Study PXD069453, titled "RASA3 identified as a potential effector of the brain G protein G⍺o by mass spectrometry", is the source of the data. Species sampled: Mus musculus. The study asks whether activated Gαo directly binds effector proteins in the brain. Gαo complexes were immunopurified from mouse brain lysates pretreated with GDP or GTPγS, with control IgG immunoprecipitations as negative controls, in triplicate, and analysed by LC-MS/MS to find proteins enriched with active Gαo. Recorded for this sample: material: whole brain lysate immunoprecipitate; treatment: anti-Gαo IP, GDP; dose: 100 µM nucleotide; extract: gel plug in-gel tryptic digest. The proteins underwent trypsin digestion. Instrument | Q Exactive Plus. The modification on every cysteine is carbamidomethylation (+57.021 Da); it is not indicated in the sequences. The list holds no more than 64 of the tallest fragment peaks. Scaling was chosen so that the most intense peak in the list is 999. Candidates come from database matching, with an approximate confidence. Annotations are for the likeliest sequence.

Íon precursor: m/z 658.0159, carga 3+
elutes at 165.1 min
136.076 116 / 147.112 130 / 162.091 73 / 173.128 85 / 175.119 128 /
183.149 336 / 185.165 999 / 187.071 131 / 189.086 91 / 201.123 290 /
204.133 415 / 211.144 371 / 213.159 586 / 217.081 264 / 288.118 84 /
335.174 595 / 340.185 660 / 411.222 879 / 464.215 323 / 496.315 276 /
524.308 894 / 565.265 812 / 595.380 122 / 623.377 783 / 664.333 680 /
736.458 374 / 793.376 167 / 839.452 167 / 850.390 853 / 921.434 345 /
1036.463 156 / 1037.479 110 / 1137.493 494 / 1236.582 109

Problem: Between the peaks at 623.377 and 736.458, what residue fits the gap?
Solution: Between the peaks lies a gap of 113.081, matching leucine or isoleucine (L/I), for which the residue mass is 113.084.

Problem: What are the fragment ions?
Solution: 147.112 = y1 +K, 204.133 = y2 +G, 335.174 = y3 +M, 464.215 = y4 +E, 565.265 = y5 +T, 664.333 = y6 +V, 793.376 = y7 +E, 850.390 = y8 +G, 921.434 = y9 +A, 1036.463 = y10 +D, 1137.493 = y11 +T, 1236.582 = y12 +V, 213.159 = b2 +VL, 623.377 = b6, 736.458 = b7 +L, 185.165 = a2, 595.380 = a6, 173.128 = internal VT-CO, 183.149 = internal LP-CO, 187.071 = internal DA, 189.086 = internal TD-CO, 201.123 = internal VT, 211.144 = internal LP, 217.081 = internal TD, 288.118 = internal TDA, 340.185 = internal PLE, 411.222 = internal PLEA, 524.308 = internal PLEAL

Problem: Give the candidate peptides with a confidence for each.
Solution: VLPLEALVTDAGEVTEMGK
Probability: 0.99
Could also be: none